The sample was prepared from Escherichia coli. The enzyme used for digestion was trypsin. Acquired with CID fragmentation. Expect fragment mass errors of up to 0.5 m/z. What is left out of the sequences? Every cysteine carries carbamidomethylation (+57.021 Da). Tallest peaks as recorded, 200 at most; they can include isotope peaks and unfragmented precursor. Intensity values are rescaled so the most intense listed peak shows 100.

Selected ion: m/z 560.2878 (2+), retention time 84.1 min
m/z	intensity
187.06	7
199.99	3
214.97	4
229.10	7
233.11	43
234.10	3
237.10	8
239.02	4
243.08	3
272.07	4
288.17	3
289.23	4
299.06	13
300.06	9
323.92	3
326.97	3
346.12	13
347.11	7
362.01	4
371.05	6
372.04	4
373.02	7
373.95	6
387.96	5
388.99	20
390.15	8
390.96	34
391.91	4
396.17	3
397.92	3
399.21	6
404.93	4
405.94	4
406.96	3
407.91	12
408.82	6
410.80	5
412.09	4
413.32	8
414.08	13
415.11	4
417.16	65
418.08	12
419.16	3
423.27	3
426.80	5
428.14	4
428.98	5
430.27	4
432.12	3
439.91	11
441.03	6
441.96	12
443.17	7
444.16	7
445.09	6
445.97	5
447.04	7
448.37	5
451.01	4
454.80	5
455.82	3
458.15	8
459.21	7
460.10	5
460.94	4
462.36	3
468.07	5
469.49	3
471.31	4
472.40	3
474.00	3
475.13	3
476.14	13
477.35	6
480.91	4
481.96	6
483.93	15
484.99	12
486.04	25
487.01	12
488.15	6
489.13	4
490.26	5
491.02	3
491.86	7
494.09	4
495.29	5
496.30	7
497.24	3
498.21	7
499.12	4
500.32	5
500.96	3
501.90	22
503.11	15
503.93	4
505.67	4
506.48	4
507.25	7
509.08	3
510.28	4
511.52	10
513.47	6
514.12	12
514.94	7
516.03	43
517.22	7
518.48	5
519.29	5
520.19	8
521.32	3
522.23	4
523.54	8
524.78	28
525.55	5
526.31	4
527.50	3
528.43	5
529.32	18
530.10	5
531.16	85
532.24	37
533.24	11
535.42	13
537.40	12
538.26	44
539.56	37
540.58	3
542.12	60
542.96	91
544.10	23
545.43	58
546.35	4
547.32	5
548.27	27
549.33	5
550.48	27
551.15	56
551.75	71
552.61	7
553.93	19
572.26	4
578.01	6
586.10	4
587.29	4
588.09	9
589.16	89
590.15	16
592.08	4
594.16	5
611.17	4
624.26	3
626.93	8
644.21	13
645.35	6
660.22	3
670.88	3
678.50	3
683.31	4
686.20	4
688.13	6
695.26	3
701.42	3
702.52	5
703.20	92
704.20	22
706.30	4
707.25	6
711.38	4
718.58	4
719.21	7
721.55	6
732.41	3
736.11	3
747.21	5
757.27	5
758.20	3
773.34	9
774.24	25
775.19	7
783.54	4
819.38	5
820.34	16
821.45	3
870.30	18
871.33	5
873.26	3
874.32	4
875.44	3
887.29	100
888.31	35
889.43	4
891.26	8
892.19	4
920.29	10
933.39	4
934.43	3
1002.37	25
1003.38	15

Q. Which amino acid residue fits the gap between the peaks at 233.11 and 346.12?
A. It works out to 113.01, which fits leucine or isoleucine (L/I) (residue mass 113.08).

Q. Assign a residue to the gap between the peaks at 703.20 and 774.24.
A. The separation is 71.04, consistent with alanine (A) at residue mass 71.04.

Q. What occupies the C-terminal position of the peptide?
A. V = valine.

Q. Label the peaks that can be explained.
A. 887.29 is b(8) | 703.20 is b(6) | 589.16 is b(5) | 531.16 is y(5) | 417.16 is y(4) | 551.15 is parent-H2O++ | 233.11 is y(2) | 532.24 is y(5) isotope | 888.31 is b(8) isotope | 1002.37 is b(9) | 774.24 is b(7) | 704.20 is b(6) isotope | 870.30 is b(8)-NH3 | 590.15 is b(5) isotope | 1003.38 is b(9) isotope | 476.14 is b(4) | 644.21 is y(6) | 346.12 is y(3) | 418.08 is y(4) isotope | 514.12 is y(5)-NH3 | 773.34 is y(7) | 775.19 is b(7) isotope | 645.35 is y(6) isotope | 871.33 is b(8)-NH3 isotope | 757.27 is b(7)-NH3 | 686.20 is b(6)-NH3 | 758.20 is b(7)-NH3 isotope

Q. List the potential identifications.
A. AFQELNAIDV [very high]